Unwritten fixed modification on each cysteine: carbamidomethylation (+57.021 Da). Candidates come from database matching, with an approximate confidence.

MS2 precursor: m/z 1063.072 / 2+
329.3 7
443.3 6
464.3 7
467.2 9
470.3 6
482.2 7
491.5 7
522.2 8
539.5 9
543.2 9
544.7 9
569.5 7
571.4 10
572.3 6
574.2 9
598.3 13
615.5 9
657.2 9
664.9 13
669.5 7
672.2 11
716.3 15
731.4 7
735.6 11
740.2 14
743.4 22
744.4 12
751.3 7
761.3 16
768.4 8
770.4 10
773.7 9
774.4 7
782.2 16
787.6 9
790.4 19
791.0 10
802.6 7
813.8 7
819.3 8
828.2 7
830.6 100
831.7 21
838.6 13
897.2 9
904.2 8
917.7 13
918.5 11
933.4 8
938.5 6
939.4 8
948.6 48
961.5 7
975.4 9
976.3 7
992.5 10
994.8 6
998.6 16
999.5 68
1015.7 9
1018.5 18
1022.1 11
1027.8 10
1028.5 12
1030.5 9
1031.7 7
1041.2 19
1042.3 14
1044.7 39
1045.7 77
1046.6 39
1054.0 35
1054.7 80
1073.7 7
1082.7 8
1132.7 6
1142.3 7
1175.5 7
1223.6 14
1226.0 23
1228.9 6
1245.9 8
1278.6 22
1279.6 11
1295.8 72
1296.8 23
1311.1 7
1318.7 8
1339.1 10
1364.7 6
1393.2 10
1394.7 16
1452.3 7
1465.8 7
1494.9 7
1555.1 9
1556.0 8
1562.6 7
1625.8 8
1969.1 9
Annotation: y7 = 731.4 | y8 = 830.6 | y10 = 1073.7 | y12 = 1245.9 | y15 = 1555.1 | y19 = 1969.1 | b3 = 329.3 | b5 = 571.4 | b6 = 672.2 | b7 = 743.4 | b12 = 1295.8 | b13 = 1394.7 | b15++ = 791.0 | b17++ = 904.2 | y6-NH3 = 615.5 | y12-NH3 = 1228.9 | y13-H2O = 1364.7 | b12-NH3 = 1278.6 | a14 = 1465.8 | parent-H2O++ = 1054.0 | b7 M+1 = 744.4 | y8 M+1 = 831.7 | b12-NH3 M+1 = 1279.6 | b12 M+1 = 1296.8 | y15 M+1 = 1556.0
What it could be:
  RTALETAHTAQDVVSILSGR, 99%
Modified residues: none; Chemical formula: C89H153N29O31; Monoisotopic mass: 2124.1287 Da; Explained intensity: 31%; Bond coverage: 11 of 19; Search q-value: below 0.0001; Precursor neutral mass: 2124.129 Da; Order not shown by the fragments: T2-A3, L4-E5, T9-A10, Q11-D12, V14-S15, S18-R20

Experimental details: Species: Cutibacterium granulosum DSM 20700. Protein cleavage by trypsin. MS instrument: Orbitrap Fusion Lumos | fragmentation: CID. The fragment scans are low resolution (about ±0.5 m/z).